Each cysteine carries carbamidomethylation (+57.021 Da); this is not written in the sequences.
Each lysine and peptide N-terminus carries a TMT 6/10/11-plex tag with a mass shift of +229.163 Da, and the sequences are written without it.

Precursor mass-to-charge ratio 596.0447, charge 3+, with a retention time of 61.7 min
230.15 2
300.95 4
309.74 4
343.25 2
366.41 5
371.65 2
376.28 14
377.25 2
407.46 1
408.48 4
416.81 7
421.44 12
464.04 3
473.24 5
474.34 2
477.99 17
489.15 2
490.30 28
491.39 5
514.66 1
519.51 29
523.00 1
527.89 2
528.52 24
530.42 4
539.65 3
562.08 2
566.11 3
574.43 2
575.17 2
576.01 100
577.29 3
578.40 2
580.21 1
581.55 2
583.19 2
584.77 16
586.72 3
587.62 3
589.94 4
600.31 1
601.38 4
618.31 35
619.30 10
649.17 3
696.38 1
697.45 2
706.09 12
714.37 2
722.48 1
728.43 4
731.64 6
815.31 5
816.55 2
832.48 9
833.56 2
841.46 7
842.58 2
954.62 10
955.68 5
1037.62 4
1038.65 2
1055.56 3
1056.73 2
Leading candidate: LVTANLITIQNK
Estimated probability: 0.99
Could also be: nothing close
Modified residues: only the fixed ones
Matched intensity: 80%
Bonds covered: 8 of 11
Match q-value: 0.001
Protein match: Arsenite methyltransferase (AS3MT, Q9HBK9)
Protein positions: 230-241
Assignments: y3²⁺ at 309.74 | b1 at 343.25 | y1 at 376.28 | y1 13C at 377.25 | y5²⁺ at 416.81 | b6²⁺ at 421.44 | b7²⁺ at 477.99 | y2 at 490.30 | y2 13C at 491.39 | b8-H2O²⁺ at 519.51 | b8²⁺ at 528.52 | b9-H2O²⁺ at 576.01 | b9²⁺ at 584.77 | y3-NH3 at 601.38 | y3 at 618.31 | y3 13C at 619.30 | b11²⁺ at 706.09 | y4-NH3 at 714.37 | b5 at 728.43 | y5 at 832.48 | y5 13C at 833.56 | b6 at 841.46 | b6 13C at 842.58 | b7 at 954.62 | b7 13C at 955.68 | b8-H2O at 1037.62 | b8 at 1055.56 | b8 13C at 1056.73

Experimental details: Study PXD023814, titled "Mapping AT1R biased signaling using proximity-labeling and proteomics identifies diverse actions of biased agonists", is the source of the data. Derived from Homo sapiens. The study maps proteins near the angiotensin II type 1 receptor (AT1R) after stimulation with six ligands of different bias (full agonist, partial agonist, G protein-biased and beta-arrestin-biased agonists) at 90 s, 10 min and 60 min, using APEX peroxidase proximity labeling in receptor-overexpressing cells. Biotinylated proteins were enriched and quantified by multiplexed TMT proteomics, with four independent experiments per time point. Sample details: material: cells (streptavidin-enriched proximity-labeled proteins); genotype: doxycycline-inducible AT1R-APEX overexpression; extract: biotin-streptavidin enrichment; method: TMT multiplexed labeling, Orbitrap. Protease for the digest: trypsin. Ions fragmented via CID. Fragment m/z values are accurate only to about 0.5.